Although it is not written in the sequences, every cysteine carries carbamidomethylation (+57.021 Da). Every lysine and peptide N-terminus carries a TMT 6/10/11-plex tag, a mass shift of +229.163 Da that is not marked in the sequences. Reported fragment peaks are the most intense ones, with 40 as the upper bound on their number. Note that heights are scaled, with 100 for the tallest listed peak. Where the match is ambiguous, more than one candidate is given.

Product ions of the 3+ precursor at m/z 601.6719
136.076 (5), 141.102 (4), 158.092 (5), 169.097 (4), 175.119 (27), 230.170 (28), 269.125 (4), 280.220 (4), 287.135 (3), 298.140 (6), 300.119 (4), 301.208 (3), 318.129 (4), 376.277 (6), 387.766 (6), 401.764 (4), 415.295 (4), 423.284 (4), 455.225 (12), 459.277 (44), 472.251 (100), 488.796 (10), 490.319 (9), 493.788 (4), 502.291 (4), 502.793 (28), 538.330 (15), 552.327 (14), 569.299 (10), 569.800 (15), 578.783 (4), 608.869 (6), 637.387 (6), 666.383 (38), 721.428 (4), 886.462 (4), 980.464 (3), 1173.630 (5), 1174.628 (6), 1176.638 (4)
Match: KSQDSVLDPAER - firm
PTMs: only the fixed ones
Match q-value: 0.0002
Taxon: Rattus norvegicus
Neutral mass: 1801.994 Da
Order not fixed by the main ion series: K1-Q3, P9-E11
What each peak is: int(PA-CO) 141.102, y1-NH3 158.092, int(PA) 169.097, y1 175.119, cleaved tag 230.170, y2-NH3 287.135, int(PAE) 298.140, b3++ 401.764, y4-NH3 455.225, b4++ 459.277, y4 472.251, b5-H2O++ 493.788, b5++ 502.793, b6++ 552.327, b7++ 608.869, b8++ 666.383, y8 886.462

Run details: Organism(s): Rattus norvegicus. The sample: material: whole brain. Digestion enzyme: trypsin. Fragmentation was carried out by HCD, with Orbitrap Fusion as the instrument.